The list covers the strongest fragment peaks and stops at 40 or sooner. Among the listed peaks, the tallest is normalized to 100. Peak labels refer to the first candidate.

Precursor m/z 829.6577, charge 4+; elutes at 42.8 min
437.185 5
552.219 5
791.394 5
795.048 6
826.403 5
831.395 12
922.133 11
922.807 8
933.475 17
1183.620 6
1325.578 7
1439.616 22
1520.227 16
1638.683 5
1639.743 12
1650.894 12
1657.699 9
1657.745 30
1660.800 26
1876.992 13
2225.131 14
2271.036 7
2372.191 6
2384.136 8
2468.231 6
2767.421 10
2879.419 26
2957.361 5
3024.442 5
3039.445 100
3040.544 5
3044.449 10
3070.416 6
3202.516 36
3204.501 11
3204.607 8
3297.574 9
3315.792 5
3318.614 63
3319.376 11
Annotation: 933.475 is y8; 1183.620 is y10; 1650.894 is y14; 1876.992 is y16; 2225.131 is y19; 2372.191 is y20; 791.394 is y20^3+; 922.133 is y24^3+; 2879.419 is y25; 3039.445 is y26; 1520.227 is y26^2+; 3202.516 is y27; 437.185 is b3; 552.219 is b4; 1325.578 is b11; 1439.616 is b12; 795.048 is b20^3+; 2957.361 is b25; 3070.416 is b26
Best candidate: LYC[+57.0215]DPTGHFPHNPEPLKEHLGDIC[+57.0215]ELVK
Chance of being right: 0.90
Modifications: carbamidomethylation on C3 and carbamidomethylation on C24; Intensity explained: 55%; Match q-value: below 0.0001

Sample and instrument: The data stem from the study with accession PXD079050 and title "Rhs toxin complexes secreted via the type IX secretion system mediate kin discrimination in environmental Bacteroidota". Species sampled: Chryseobacterium nematophagum. Sample conditions: material: culture supernatant (secreted proteins); time: overnight culture; extract: TCA precipitation. The proteins were cleaved with trypsin. Acquisition instrument: timsTOF HT.